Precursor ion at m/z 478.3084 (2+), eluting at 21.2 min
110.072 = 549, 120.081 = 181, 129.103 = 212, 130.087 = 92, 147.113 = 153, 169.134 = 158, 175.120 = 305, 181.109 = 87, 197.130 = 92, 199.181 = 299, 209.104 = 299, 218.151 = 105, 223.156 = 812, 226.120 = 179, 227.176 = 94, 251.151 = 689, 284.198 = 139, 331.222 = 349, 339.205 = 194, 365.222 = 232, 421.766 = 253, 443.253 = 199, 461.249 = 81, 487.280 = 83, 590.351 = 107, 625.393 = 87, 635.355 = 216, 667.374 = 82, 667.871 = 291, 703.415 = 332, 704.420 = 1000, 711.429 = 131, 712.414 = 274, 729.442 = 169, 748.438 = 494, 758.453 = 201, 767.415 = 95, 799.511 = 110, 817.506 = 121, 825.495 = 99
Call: ILGLIDRR
Chance of being right: 99%
Alternatives: none
Elemental formula: C42H78N14O11
Theoretical neutral mass: 954.5974 Da
Mass error: +5.0 ppm
Matched intensity: 25%
Backbone bonds with an ion: 5 of 7
Source protein: Glycosyl transferase, group 1 family protein (DVU_2995, Q726W1)
Location: 264-271
Protein's organism: Nitratidesulfovibrio vulgaris
Fragment ions:
| m/z | ion |
|---|---|
| 331.222 | y2 |
| 175.120 | y1 |
| 199.181 | a2 |
| 712.414 | y6-17 |
| 421.766 | y7^2 |
| 365.222 | y6^2 |
| 729.442 | y6 |
| 284.198 | b3 |
| 711.429 | y6-18 |
| 825.495 | y7-17 |
| 227.176 | b2 |
| 625.393 | b6 |

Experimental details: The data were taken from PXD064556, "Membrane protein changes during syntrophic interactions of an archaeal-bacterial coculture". Organisms in this study: Nitratidesulfovibrio vulgaris str. Hildenborough and Methanococcus maripaludis S2. Recorded for this sample: material: whole cells; medium: CCMA medium, anaerobic, 37 °C; time: stationary phase. Enzymatic digestion was performed using trypsin. The instrument in this experiment was Orbitrap Exploris 480; ions were fragmented by HCD.